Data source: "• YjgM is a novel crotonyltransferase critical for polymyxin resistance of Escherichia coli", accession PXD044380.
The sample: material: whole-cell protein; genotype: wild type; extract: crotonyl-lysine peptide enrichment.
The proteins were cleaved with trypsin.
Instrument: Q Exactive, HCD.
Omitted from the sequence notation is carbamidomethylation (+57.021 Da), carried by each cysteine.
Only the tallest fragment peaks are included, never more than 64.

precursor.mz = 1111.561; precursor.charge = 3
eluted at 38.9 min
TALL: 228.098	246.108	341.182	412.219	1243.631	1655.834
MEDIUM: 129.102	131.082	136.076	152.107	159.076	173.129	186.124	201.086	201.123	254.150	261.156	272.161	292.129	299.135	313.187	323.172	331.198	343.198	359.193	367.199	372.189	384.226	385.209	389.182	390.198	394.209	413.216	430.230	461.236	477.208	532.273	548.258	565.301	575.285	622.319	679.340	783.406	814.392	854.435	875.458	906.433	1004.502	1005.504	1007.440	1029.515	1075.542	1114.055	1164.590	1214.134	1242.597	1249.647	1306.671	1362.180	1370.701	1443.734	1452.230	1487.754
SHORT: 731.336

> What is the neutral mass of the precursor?
3331.661 Da, the result of (m/z minus 1.00728) times 3.

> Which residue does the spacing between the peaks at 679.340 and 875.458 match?
Measured gap 196.118 versus residue mass 196.121: a match to lysine (K) with crotonylation.

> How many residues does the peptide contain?
It contains 32 residues.

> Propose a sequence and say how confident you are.
SASLAYQNAVTAVSEGKPDSIPAAEK[Crotonyl]FAAENK
Confidence: 99%

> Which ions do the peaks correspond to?
y11 1243.63
b4-18 341.18
b3-18 228.10
b3 246.11
b5-18 412.22
y15 1655.83
y1-18 129.10
b5 430.23
b2 159.08
imm(Y) 136.08
int ASL 272.16
y4 461.24
y2 261.16
y5 532.27
y22^2+ 1164.59
y6 679.34
y25^2+ 1306.67
b4 359.19
int GK 186.12
int SL 201.12
y2^2+ 131.08
y27^2+ 1452.23
int ASL-18 254.15
int SL-28 173.13
int QNAV 413.22
y7 875.46
y11^2+ 622.32
int YQ 292.13
a4 331.20
y24^2+ 1249.65
y3 390.20
y26^2+ 1370.70
b6-18 575.29
y26-17^2+ 1362.18
b10 1005.50
int PAAEK[Crotonyl] 565.30
y28^2+ 1487.75
int AYQN 477.21
y9 1075.54
b9 906.43
y8 1004.50
y23^2+ 1214.13
y3-18 372.19
int ASLA 343.20
int AE 201.09